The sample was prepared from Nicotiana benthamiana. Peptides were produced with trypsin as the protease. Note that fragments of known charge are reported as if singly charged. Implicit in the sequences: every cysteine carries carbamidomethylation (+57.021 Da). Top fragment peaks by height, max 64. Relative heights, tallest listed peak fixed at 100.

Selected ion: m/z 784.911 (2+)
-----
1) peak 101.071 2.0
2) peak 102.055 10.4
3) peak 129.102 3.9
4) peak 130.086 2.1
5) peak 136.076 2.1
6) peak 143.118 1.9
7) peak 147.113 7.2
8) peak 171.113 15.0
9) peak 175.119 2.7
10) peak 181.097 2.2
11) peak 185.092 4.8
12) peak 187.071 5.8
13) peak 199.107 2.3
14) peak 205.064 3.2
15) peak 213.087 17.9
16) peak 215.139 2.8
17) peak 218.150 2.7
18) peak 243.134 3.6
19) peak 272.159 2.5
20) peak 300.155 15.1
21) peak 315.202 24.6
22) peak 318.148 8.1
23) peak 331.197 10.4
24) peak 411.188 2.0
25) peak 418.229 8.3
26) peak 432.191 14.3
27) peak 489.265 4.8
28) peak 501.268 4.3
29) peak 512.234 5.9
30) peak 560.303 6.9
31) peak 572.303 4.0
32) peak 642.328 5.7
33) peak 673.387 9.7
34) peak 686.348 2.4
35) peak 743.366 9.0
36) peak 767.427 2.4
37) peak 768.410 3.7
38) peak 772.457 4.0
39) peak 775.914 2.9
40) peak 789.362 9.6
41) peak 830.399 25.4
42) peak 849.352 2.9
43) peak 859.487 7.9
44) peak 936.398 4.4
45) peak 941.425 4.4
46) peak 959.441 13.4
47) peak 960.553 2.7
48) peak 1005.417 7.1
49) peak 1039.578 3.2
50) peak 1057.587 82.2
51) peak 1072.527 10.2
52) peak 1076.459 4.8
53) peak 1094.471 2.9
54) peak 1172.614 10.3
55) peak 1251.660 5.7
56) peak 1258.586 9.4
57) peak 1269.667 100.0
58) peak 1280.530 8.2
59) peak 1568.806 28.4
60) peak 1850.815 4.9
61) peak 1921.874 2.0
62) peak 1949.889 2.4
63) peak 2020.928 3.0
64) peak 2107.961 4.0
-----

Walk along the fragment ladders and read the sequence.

A precursor at m/z 784.911 with charge 2+ means a neutral mass of 1567.807 Da.

y series (read from the C-terminus; start 19.018, water plus a proton):
y1 147.113: +128.095 = K
y3 331.197: +184.084 = possibly P + S (order not shown)
y4 418.229: +87.032 = S
y5 489.265: +71.036 = A
y6 560.303: +71.038 = A
y7 673.387: +113.084 = L/I
y8 772.457: +99.070 = V
y9 859.487: +87.030 = S
y11 1057.587: +198.100 = possibly P + T (order not shown)
y12 1172.614: +115.027 = D
y13 1269.667: +97.053 = P
From the last y ion up to MH+: 299.15 = possibly L/I + W (order not shown)

b-ion series, N-terminus onward, starting at 1.007 (a proton):
b2 171.113: +170.106 = possibly A + V, or G + L/I (order not shown)
b3 300.155: +129.042 = E
b5 512.234: +212.079 = possibly D + P (order not shown)

That gives (170.106 Da)EPD(198.100 Da)SVLAAS(184.084 Da)K; these steps do not settle the rest. L stands for leucine or isoleucine, which have the same mass.

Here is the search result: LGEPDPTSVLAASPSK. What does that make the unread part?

170.106 = LG (calculated 170.106)
198.100 = PT (calculated 198.100)
184.084 = PS (calculated 184.085)
Total: 1567.809 Da calculated, 1567.807 Da from the precursor.

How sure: 99%
Fragment annotation: y1 at 147.11 | y3 at 331.20 | y4 at 418.23 | y5 at 489.27 | y6 at 560.30 | y7 at 673.39 | y8 at 772.46 | y9 at 859.49 | y11 at 1057.59 | y12 at 1172.61 | y13 at 1269.67 | b2 at 171.11 | b3 at 300.16 | b5 at 512.23 | y1-H2O at 129.10 | y1-NH3 at 130.09 | y11-H2O at 1039.58 | y13-H2O at 1251.66 | a2 at 143.12 | a3 at 272.16 | prec at 1568.81 | PT-H2O internal at 181.10 | SP internal at 185.09 | GE internal at 187.07 | PT internal at 199.11 | PD internal at 213.09 | PDPT internal at 411.19 | imm(E) at 102.06